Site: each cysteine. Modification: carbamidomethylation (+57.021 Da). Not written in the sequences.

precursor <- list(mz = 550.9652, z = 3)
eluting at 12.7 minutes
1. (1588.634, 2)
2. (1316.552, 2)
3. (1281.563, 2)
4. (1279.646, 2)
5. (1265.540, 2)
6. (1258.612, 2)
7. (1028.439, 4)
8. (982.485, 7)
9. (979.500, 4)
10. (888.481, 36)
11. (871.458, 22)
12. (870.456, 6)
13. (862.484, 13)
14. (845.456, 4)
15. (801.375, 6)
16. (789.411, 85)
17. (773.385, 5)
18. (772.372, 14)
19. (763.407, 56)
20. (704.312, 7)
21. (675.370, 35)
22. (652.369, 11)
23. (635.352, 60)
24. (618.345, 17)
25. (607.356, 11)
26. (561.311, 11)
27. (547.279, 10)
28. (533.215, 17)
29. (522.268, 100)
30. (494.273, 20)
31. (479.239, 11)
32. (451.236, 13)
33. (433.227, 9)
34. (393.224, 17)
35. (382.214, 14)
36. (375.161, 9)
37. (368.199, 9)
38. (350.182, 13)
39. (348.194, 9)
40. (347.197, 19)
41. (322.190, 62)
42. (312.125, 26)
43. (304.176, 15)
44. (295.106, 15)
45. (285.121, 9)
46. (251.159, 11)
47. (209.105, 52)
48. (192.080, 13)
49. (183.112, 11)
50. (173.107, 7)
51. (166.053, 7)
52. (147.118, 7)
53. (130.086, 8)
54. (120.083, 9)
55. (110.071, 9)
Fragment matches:
347.197	y(3)
618.345	y(6)
675.370	y(7)
789.411	y(8)
888.481	y(9)
209.105	b(2)
322.190	b(3)
393.224	b(4)
522.268	b(5)
635.352	b(6)
763.407	b(7)
382.214	b(7)^2
862.484	b(8)
130.086	y(1)-NH3
772.372	y(8)-NH3
870.456	y(9)-H2O
871.458	y(9)-NH3
304.176	b(3)-H2O
845.456	b(8)-NH3
494.273	a(5)
607.356	a(6)
110.071	immonium H
Sequences that fit:
  AHLAEIQVNGGTIAEK: 0.99
Formula: C71H119N21O24
Calculated monoisotopic mass: 1649.8737 Da
Share of listed intensity explained: 70%
Bonds covered: 10 of 15
Neutral mass: 1649.874 Da
Residues whose order the peaks leave open: A1-H2, G11-I13, A14-K16

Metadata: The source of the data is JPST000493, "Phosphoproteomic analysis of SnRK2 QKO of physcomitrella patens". Conditions of this sample: organism: Physcomitrella patens. The protease here was trypsin. MS instrument: TripleTOF 5600.